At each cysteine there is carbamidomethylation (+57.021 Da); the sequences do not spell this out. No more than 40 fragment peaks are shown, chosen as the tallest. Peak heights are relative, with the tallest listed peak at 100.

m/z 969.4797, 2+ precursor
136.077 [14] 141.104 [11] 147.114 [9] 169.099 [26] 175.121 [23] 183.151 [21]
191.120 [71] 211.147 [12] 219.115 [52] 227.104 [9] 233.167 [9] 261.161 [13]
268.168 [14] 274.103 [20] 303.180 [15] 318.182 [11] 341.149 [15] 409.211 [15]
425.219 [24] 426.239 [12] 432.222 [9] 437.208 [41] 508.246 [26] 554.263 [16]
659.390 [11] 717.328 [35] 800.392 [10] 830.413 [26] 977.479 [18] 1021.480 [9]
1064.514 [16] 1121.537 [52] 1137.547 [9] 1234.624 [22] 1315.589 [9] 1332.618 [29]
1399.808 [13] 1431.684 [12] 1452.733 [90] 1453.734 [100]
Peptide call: [+42.0106]-EAKDAFLGSFLYEYSR
Chance of being right: 0.99
PTMs: acetylation on the N-terminus
Elemental formula: C90H128N20O28
Observed mass: 1936.945 Da
Stretches of unproven order: E1-D4, A5-F6, Y14-S15
Assignments: 136.08 Y immonium, 175.12 y1, 318.18 internal-FLG, 425.22 y3, 554.26 y4, 717.33 y5, 800.39 b7-NH3, 830.41 y6, 977.48 y7, 1064.51 y8, 1121.54 y9, 1234.62 y10, 1452.73 y12, 1453.73 y12 isotope

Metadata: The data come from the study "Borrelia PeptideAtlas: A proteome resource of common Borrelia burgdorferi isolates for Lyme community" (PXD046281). Sample from Borreliella burgdorferi. The sample: strain: B31; time: stationary phase; method: Q Exactive.